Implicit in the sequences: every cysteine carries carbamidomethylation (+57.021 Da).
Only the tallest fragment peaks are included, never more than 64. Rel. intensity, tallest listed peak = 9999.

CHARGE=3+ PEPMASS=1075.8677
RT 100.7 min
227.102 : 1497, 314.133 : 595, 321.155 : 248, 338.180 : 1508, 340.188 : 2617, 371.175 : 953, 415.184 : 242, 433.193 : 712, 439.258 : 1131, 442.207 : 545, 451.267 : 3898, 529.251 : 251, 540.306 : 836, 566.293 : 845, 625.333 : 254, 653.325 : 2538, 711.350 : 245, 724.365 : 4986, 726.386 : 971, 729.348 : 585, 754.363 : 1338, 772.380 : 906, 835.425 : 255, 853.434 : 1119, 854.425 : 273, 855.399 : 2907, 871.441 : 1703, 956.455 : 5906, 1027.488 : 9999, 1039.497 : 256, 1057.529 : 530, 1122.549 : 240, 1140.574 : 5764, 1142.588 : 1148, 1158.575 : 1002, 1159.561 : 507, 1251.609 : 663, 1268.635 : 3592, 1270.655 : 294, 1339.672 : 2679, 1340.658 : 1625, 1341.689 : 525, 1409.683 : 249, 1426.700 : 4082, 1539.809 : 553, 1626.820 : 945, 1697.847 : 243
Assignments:
| m/z | ion |
|---|---|
| 227.102 | int(PE) |
| 314.133 | b3-H2O |
| 321.155 | y2-NH3 |
| 338.180 | y2 |
| 340.188 | int(PEL) |
| 371.175 | int(PAMA) |
| 415.184 | b4-H2O |
| 433.193 | b4 |
| 439.258 | int(PELV) |
| 451.267 | y3 |
| 566.293 | y4 |
| 625.333 | int(PELVW) |
| 653.325 | y5 |
| 724.365 | y6 |
| 726.386 | int(PELVWT) |
| 754.363 | b7-H2O |
| 772.380 | b7 |
| 853.434 | b8-H2O |
| 855.399 | y7 |
| 871.441 | b8 |
| 956.455 | y8 |
| 1027.488 | y9 |
| 1039.497 | b9-H2O |
| 1057.529 | b9 |
| 1122.549 | y10-H2O |
| 1140.574 | y10 |
| 1158.575 | b10 |
| 1251.609 | y11-NH3 |
| 1268.635 | y11 |
| 1339.672 | y12 |
| 1409.683 | y13-NH3 |
| 1426.700 | y13 |
| 1539.809 | y14 |
| 1626.820 | y15 |
| 1697.847 | y16 |
Proposed peptide: TTETPELVWTPAMAASLSAQIATMASDIYR (99%)
Molecular formula: C141H225N35O47S2
Calculated monoisotopic mass: 3224.5734 Da
Order not shown by the fragments: T1-T4, P5-L7, P11-A14, Y29-R30

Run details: This one is from Arabidopsis thaliana. Sample conditions: strain: Col-0; material: roots; treatment: naphthyl acetic acid; dose: 5 µM; time: 3 days after treatment (17 days growth); medium: 0.3x Murashige and Skoog, 1% sucrose, liquid; extract: anti-GFP co-immunoprecipitation of crosslinked microsomes. Proteins were cut into peptides with trypsin. Acquisition instrument: Q Exactive.